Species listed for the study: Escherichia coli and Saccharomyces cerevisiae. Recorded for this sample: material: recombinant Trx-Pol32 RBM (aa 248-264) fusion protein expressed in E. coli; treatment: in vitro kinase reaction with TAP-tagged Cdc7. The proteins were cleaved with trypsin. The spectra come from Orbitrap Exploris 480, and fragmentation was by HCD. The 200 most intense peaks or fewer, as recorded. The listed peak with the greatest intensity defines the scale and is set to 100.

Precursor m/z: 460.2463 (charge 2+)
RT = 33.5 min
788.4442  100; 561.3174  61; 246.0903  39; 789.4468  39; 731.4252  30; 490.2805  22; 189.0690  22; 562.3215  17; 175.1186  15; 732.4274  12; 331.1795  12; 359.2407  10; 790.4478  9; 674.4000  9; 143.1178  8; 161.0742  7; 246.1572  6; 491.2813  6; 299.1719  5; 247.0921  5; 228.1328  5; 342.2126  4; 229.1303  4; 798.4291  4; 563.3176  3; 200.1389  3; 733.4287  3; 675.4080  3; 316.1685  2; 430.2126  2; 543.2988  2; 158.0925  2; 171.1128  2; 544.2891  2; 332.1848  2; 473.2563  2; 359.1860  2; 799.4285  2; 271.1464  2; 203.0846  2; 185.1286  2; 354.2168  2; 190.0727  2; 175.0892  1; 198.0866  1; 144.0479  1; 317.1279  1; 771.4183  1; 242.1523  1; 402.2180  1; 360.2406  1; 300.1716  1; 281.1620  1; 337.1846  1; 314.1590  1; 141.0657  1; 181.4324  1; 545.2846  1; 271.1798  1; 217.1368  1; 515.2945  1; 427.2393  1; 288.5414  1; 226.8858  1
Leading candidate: MGGLAMLAR
How sure: near certain, 99%
Modifications: none | Cleavages seen: 8 of 8 | Observed mass: 918.478 Da | Peptide ends: one end was not made by the enzyme | Order not shown by the fragments: none
Peaks accounted for:
175.1186: y1+
246.1572: y2+
359.2407: y3+
490.2805: y4+
561.3174: y5+
281.1620: y5++
674.4000: y6+
731.4252: y7+
788.4442: y8+
189.0690: b2+
246.0903: b3+
430.2126: b5+
158.0925: y1-NH3+
229.1303: y2-NH3+
342.2126: y3-NH3+
473.2563: y4-NH3+
544.2891: y5-NH3+
771.4183: y8-NH3+
161.0742: a2+
402.2180: a5+
143.1178: GL-CO internal
171.1128: GL internal
175.0892: AM-CO internal
185.1286: LA internal
203.0846: AM internal
228.1328: GGL internal
299.1719: GGLA internal
316.1685: LAM internal
190.0727: b2+ iso1
247.0921: b3+ iso1
360.2406: y3+ iso1
491.2813: y4+ iso1
562.3215: y5+ iso1
675.4080: y6+ iso1
732.4274: y7+ iso1
733.4287: y7+ iso2
789.4468: y8+ iso1
790.4478: y8+ iso2